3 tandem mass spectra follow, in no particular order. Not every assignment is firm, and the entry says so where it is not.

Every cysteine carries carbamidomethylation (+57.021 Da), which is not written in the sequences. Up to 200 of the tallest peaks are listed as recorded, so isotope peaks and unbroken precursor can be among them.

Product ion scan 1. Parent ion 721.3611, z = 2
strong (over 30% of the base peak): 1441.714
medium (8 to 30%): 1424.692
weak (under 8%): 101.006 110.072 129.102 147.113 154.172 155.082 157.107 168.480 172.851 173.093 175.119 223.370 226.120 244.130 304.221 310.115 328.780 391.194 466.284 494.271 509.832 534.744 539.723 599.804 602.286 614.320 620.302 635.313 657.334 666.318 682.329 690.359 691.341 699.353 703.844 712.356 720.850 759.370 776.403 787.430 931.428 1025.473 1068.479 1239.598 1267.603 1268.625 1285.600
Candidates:
#1 ATAIHGDRTQSER, probability 0.90
Chemical formula: C57H96N22O22
Theoretical neutral mass: 1440.7070 Da
Neutral mass: 1440.708 Da
Identified fragments:
* 110.072 = immonium H
* 155.082 = b2-H2O
* 157.107 = y1-H2O
* 173.093 = b2
* 175.119 = y1
* 226.120 = b3-H2O
* 244.130 = b3
* 310.115 = internal-HGD
* 391.194 = y3
* 494.271 = b5
* 534.744 = y9-NH3++
* 599.804 = y10++
* 602.286 = y5-H2O
* 620.302 = y5
* 635.313 = y11++
* 666.318 = b7
* 712.356 = p-H2O++
* 759.370 = y6-NH3
* 776.403 = y6
* 931.428 = y8-NH3
* 1068.479 = y9-NH3
* 1267.603 = b12
* 1441.714 = p

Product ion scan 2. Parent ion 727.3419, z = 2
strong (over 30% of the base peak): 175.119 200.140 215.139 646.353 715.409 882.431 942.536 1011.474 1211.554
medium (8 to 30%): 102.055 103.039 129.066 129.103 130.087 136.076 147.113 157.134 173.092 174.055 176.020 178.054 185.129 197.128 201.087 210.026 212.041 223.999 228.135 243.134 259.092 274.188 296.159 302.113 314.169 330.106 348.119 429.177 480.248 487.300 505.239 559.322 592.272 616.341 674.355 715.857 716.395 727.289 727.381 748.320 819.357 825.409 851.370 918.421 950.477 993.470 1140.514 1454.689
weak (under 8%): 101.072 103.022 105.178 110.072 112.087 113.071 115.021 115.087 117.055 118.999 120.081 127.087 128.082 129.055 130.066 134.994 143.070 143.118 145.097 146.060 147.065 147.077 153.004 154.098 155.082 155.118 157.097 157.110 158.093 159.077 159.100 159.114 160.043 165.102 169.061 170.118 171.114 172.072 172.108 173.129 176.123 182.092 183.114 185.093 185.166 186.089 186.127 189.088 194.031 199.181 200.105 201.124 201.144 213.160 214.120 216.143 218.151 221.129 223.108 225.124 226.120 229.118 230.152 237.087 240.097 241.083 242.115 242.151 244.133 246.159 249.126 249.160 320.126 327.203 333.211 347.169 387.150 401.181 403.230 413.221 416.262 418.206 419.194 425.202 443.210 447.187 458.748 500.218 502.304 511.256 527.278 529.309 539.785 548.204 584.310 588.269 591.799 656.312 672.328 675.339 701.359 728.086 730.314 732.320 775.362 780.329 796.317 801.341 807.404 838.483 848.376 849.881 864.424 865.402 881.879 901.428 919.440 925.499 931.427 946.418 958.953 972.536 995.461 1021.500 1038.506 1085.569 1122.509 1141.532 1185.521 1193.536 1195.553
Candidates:
#1 LEAEMMAGM(+15.99)EVVK, probability 0.40
#2 LEAEMM(+15.99)AGMEVVK, probability 0.40
#3 LEAEM(+15.99)MAGMEVVK, probability 0.05
Neutral mass: 1452.669 Da
Identified fragments (first sequence):
* 102.055 = immonium E
* 129.103 = y1-H2O
* 130.087 = y1-NH3
* 147.113 = y1
* 215.139 = a2
* 216.143 = a2 isotope
* 225.124 = b2-H2O
* 243.134 = b2
* 296.159 = b3-H2O
* 314.169 = b3
* 425.202 = b4-H2O
* 443.210 = b4
* 993.470 = y9-H2O
* 1011.474 = y9
* 1122.509 = y10-H2O
* 1140.514 = y10
* 1193.536 = y11-H2O
* 1211.554 = y11

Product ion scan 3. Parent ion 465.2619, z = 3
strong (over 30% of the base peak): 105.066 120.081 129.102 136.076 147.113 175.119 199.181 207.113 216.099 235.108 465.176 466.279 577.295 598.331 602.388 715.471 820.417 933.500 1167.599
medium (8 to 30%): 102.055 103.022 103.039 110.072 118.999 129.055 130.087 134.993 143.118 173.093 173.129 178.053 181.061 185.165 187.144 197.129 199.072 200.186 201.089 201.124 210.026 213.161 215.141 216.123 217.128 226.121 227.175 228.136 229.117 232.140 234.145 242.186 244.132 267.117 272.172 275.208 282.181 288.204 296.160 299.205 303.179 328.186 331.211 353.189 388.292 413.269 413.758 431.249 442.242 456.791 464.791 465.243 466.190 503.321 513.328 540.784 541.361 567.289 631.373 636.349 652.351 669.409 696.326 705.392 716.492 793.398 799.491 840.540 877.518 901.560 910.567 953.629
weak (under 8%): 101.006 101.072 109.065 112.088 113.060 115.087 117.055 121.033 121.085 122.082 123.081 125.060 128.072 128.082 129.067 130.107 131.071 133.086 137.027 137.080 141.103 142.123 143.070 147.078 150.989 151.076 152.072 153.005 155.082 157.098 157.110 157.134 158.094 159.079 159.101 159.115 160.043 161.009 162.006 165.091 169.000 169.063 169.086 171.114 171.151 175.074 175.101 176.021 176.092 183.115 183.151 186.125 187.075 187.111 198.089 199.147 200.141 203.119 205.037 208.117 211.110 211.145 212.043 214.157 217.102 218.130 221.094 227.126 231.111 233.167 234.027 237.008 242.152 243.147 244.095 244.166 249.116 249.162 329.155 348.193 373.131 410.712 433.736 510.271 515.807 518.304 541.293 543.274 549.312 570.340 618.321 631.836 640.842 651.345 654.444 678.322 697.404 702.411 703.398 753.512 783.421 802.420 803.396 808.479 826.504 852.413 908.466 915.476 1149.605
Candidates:
#1 LISFIDKGNTASK, probability 0.99
Chemical formula: C62H104N16O20
Theoretical neutral mass: 1392.7613 Da
Neutral mass: 1392.764 Da
Identified fragments:
* 120.081 = immonium F
* 121.085 = immonium F isotope
* 129.102 = y1-H2O
* 130.087 = y1-NH3
* 130.107 = y1-H2O isotope
* 147.113 = y1
* 199.181 = a2
* 200.186 = a2 isotope
* 227.175 = b2
* 234.145 = y2
* 348.193 = internal-ISF
* 410.712 = y8++
* 540.784 = y10++
* 577.295 = y6
* 631.836 = y12-H2O++
* 640.842 = y12++
* 705.392 = y7
* 803.396 = y8-NH3
* 820.417 = y8
* 933.500 = y9
* 1167.599 = y11

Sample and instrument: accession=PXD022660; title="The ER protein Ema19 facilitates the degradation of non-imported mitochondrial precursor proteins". The study's record names Chlamydomonas reinhardtii and Saccharomyces cerevisiae. The peptides come from proteins digested with trypsin. Note that the instrument was Q Exactive HF. The peak lists were processed by MaxQuant, which moves fragments of known charge to their 1+ m/z.